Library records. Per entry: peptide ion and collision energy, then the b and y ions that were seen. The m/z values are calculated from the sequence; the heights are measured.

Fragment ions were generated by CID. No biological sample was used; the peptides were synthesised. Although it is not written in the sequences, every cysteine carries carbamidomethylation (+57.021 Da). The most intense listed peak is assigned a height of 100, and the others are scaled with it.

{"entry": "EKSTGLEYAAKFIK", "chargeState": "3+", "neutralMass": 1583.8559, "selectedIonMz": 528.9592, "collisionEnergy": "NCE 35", "ms2": {"420.753": [25, "y7(2+)"],"570.327": [8, "y10(2+)"],"620.850": [8, "y11(2+)"],"664.366": [100, "y12(2+)"],"719.882": [8, "b13(2+)"]}}

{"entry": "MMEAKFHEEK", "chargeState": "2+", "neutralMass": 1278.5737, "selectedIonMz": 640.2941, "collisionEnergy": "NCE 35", "ms2": {"263.088": [33, "b2"],"276.155": [32, "y2"],"369.669": [2, "b6(2+)"],"392.131": [34, "b3"],"405.198": [11, "y3"],"438.199": [1, "b7(2+)"],"444.732": [14, "y7(2+)"],"463.168": [29, "b4"],"502.720": [5, "b8(2+)"],"509.254": [38, "y8(2+)"],"542.257": [43, "y4"],"567.241": [53, "b9(2+)"],"574.774": [61, "y9(2+)"],"591.263": [25, "b5"],"689.325": [92, "y5"],"738.331": [23, "b6"],"817.420": [59, "y6"],"875.390": [39, "b7"],"888.457": [78, "y7"],"1004.433": [100, "b8"],"1017.500": [89, "y8"],"1133.475": [57, "b9"],"1148.541": [19, "y9"]}}

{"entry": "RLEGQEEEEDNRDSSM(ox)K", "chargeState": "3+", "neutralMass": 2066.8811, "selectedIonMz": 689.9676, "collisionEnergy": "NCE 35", "ms2": {"399.235": [11, "b3"],"427.195": [26, "y7(2+)"],"468.212": [16, "y4"],"549.230": [5, "y9(2+)"],"584.315": [5, "b5"],"613.751": [11, "y10(2+)"],"678.273": [21, "y11(2+)"],"713.358": [11, "b6"],"743.332": [11, "b12(2+)"],"800.845": [100, "b13(2+)"],"835.334": [11, "y14(2+)"],"842.400": [16, "b7"],"844.361": [11, "b14(2+)"],"853.383": [5, "y7"],"887.877": [21, "b15(2+)"],"961.395": [26, "b16(2+)"],"971.443": [16, "b8"],"1215.512": [26, "b10"]}}

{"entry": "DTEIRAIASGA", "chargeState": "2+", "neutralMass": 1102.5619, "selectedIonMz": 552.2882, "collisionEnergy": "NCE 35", "ms2": {"217.082": [3, "b2"],"234.108": [20, "y3"],"305.146": [37, "y4"],"346.124": [5, "b3"],"400.219": [2, "b7(2+)"],"418.230": [5, "y5"],"435.738": [6, "b8(2+)"],"444.251": [8, "y9(2+)"],"459.209": [10, "b4"],"479.254": [23, "b9(2+)"],"489.267": [6, "y6"],"494.775": [11, "y10(2+)"],"507.764": [37, "b10(2+)"],"615.310": [7, "b5"],"645.368": [15, "y7"],"686.347": [6, "b6"],"758.452": [10, "y8"],"799.431": [100, "b7"],"870.468": [69, "b8"],"887.495": [10, "y9"],"957.500": [25, "b9"]}}